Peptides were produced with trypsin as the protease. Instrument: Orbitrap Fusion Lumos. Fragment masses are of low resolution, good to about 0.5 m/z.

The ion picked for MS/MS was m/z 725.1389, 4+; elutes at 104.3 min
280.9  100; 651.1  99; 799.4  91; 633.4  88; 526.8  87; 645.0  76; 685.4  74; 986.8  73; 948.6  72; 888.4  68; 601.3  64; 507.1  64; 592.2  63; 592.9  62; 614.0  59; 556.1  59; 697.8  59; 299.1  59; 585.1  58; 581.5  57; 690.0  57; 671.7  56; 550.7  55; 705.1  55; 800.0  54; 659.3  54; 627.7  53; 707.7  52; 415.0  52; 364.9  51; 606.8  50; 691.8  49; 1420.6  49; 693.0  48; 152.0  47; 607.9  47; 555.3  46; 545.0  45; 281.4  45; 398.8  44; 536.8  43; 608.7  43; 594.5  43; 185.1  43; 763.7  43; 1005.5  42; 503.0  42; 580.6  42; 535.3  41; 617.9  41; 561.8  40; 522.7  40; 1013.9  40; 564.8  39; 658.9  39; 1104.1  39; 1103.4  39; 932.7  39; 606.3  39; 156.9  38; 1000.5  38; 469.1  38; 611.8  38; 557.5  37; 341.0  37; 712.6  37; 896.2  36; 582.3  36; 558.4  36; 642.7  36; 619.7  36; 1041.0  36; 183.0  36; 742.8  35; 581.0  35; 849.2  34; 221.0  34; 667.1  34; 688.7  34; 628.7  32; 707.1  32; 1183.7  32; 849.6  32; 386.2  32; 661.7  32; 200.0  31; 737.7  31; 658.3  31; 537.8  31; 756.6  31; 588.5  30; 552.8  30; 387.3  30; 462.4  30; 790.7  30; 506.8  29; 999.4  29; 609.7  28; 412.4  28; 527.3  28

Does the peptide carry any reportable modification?
The answer is no.

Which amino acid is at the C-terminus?
Arginine (R)

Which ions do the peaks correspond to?
659.3 is y6 | 999.4 is y9 +PEN | 742.8 is y14++ | 799.4 is y15++ +L | 849.2 is y16++ +V | 1005.5 is y19++ +LVT | 888.4 is b10 | 651.1 is b14++ | 707.7 is b15++ +L | 790.7 is y15-H2O++ | 527.3 is y15-H2O+++

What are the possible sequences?
VSLKGTGSGTLVTVLNDAGQPENGEIGKR - firm

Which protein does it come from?
Outer membrane protein assembly factor BamC (bamC, Q0KCC5), residues 370 to 398.

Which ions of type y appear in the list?
y6, y9, y14, y15, y16 and y19.

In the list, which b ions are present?
b10, b14 and b15.

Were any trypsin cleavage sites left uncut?
The number of missed sites is 2: after K4 and K28.